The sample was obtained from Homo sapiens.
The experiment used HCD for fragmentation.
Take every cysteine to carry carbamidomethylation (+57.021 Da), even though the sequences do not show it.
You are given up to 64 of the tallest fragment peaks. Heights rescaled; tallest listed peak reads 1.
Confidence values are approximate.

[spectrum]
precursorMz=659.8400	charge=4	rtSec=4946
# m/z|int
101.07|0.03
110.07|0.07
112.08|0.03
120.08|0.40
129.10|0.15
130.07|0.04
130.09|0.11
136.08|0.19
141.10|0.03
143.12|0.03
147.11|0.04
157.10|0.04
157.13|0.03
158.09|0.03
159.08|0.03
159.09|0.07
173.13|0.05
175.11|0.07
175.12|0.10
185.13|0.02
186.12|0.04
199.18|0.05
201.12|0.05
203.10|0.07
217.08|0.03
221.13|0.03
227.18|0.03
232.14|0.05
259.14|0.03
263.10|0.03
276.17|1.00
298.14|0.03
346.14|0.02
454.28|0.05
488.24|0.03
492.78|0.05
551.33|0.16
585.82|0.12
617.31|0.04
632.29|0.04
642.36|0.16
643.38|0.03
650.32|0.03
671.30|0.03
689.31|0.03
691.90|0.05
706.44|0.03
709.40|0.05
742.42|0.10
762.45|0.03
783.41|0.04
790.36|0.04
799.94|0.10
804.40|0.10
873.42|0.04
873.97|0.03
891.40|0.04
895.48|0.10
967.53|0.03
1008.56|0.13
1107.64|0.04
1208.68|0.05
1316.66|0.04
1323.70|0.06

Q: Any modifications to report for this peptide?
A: Negative.

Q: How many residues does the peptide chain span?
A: A total of 24 residues.

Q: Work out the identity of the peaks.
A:
ion	m/z
y1	175.12
y2	276.17
y4	488.24
y9(2+)	492.78
y10(2+)	585.82
y11(2+)	642.36
y12(2+)	691.90
y13(2+)	742.42
y14(2+)	799.94
b2	203.10
b6	632.29
b8	790.36
b9	891.40
y1-17	158.09
y2-17	259.14
y7-17	783.41
y9-17	967.53
a2	175.11
internal AI-28	157.13
internal TG	159.08
internal TV-28	173.13
internal AI	185.13
internal GK	186.12
internal TV	201.12
internal DT	217.08
internal FD	263.10
imm F	120.08
imm W	159.09

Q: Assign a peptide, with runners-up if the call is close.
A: TTGKEDTGTFDTVLWAIGRVPDTR, high

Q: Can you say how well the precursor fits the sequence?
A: +2.5 ppm, based on a calculated m/z of 659.8383.

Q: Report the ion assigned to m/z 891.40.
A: Ion b9 is the peak at m/z 891.40: the first 9 residues (TTGKEDTGT), charge 1+.

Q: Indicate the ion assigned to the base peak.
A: Ion y2 is the peak at m/z 276.17: the last 2 residues (TR), charge 1+.